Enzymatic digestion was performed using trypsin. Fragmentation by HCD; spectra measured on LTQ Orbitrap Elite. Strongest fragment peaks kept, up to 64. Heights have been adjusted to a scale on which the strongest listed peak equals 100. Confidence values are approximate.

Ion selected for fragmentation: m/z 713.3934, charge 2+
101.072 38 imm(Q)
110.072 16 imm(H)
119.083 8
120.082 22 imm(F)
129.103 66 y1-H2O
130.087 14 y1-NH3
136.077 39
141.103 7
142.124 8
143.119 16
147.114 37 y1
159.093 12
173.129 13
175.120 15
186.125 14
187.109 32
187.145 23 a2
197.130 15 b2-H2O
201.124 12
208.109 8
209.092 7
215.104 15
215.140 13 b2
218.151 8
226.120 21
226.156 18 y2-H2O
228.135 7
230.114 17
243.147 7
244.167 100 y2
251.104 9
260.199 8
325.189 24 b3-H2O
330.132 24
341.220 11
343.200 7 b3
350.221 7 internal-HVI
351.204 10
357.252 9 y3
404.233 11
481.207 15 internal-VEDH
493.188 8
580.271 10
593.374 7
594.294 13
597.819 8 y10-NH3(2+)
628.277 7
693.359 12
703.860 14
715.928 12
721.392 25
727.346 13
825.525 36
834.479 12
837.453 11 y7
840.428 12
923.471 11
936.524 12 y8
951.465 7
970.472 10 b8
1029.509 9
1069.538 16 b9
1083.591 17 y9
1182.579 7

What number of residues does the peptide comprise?
12 residues.

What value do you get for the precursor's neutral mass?
Evaluating 2 × (m/z − 1.00728) gives 1424.772 Da.

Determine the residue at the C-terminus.
It is lysine (K).

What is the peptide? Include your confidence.
* ITQFVEDHVIPK (0.99)

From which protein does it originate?
Translation initiation factor eIF2 assembly protein (CDC123, Q5AFX2), residues 232 to 243.